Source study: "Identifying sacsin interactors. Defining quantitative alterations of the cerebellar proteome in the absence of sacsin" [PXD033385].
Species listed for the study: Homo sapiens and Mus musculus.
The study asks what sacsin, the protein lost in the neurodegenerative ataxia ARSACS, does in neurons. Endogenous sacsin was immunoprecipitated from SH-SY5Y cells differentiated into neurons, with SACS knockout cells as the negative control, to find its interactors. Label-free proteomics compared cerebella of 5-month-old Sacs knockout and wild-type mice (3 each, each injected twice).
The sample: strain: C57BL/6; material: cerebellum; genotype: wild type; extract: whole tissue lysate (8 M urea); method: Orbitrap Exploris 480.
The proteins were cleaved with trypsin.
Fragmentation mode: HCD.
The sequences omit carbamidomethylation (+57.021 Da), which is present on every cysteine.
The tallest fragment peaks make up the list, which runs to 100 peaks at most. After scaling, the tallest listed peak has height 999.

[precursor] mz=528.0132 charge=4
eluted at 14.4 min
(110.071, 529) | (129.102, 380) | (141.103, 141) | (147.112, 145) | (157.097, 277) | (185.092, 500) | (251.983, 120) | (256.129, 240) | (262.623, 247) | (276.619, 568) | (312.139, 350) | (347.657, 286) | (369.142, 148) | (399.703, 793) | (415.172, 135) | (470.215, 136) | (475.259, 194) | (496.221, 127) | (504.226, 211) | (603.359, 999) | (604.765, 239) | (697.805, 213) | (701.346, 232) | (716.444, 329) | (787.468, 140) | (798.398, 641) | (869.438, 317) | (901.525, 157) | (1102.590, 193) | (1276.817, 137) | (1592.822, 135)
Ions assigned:
147.112: y1
603.359: y5
716.444: y6
787.468: y7
901.525: y8
1102.590: y10
415.172: b3
276.619: b4^2+
312.139: b5^2+
347.657: b6^2+
504.226: b9^2+
604.765: b11^2+
129.102: y1-H2O
110.071: imm H
Peptide candidates: {"HYNHAAANQNSNAISNVRK": "99%"}
Precursor error: -1.1 ppm
Share of listed intensity explained: 50%
Bonds covered: 10 of 18
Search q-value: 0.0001
Neutral mass: 2108.024 Da
Order not fixed by the main ion series: H1-N3, A7-Q9, N10-S11, S15-R18